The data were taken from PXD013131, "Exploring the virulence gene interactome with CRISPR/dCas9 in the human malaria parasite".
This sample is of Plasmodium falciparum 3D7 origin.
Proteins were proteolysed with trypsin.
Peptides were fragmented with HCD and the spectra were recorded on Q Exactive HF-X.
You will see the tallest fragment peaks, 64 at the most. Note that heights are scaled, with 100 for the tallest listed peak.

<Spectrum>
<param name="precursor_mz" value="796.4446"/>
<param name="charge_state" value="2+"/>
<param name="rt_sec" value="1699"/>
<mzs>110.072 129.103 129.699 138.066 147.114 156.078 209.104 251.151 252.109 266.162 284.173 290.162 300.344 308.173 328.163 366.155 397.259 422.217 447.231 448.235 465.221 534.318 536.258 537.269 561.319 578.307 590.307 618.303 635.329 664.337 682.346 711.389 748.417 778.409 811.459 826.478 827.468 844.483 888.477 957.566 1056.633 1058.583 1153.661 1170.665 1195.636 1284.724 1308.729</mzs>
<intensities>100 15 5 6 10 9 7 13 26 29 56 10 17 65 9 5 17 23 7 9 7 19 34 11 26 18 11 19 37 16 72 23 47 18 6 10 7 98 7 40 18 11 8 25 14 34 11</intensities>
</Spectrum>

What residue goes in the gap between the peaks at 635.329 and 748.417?
The gap amounts to 113.088; the matching residue is leucine or isoleucine (L/I) at residue mass 113.084.

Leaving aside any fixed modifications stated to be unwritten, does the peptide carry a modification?
No reportable modification.

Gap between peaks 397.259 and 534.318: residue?
The distance between the peaks is 137.059, which fits the residue mass of histidine (H), 137.059.

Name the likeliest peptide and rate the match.
VAHNNVLPNVHLHK (secure, 99%)

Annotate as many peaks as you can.
ion	m/z
imm(H)	110.072
y1-H2O	129.103
y1	147.114
internal-AH	209.104
internal-HL	251.151
internal-HN	252.109
y2-H2O	266.162
y2	284.173
b3-H2O	290.162
b3	308.173
internal-NNV	328.163
internal-HNN	366.155
y3	397.259
b4	422.217
internal-PNVH	448.235
internal-HNNV	465.221
y4	534.318
b5	536.258
internal-PNVHL	561.319
b6-NH3	618.303
b6	635.329
y12++	711.389
b7	748.417
b8-H2O	827.468
y7	844.483
y8	957.566
y9	1056.633
b10	1058.583
y10-NH3	1153.661
y10	1170.665
b11	1195.636
y11	1284.724
b12	1308.729

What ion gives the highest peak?
That peak, m/z 110.072, is imm(H): the immonium ion of histidine.

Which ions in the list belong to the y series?
y1, y2, y3, y4, y7, y8, y9, y10, y11 and y12.